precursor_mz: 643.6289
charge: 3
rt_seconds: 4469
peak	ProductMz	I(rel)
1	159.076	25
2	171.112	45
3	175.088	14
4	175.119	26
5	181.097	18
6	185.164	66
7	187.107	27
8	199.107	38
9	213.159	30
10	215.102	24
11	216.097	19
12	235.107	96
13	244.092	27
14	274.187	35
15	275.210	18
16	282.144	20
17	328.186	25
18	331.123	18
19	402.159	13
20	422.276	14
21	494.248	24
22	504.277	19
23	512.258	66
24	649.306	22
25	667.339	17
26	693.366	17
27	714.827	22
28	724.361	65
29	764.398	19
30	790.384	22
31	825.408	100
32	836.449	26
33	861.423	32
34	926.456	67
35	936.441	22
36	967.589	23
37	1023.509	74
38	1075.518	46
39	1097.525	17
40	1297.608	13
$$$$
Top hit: ASQDVMAENM[Oxidation]GDELFKK
Est. probability: 90%
Modified residues: oxidation on M10
Theoretical neutral mass: 1927.8656 Da
Precursor error: -0.4 ppm
Cleavages seen: 8 of 16
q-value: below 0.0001
Taxon: Ruegeria pomeroyi
Precursor neutral mass: 1927.865 Da
Stretches of unproven order: A1-S2, Q3-D4, A7-E8, N9-M10, G11-L14
Assignments: 836.449 (y7), 159.076 (b2), 714.827 (y12^2+), 649.306 (y11^2+), 275.210 (y2), 1097.525 (y9), 422.276 (y3), 402.159 (b4), 1297.608 (y11)

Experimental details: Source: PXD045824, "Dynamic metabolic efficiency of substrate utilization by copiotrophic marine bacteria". Species listed for the study: Alteromonas macleodii and Ruegeria pomeroyi DSS-3. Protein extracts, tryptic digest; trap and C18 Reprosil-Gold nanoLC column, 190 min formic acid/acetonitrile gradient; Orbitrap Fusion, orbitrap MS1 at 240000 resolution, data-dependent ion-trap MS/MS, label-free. Sample details: strain: DSS-3; material: cells; medium: acetate. The peptides come from proteins digested with trypsin. Note that the instrument was Orbitrap Fusion.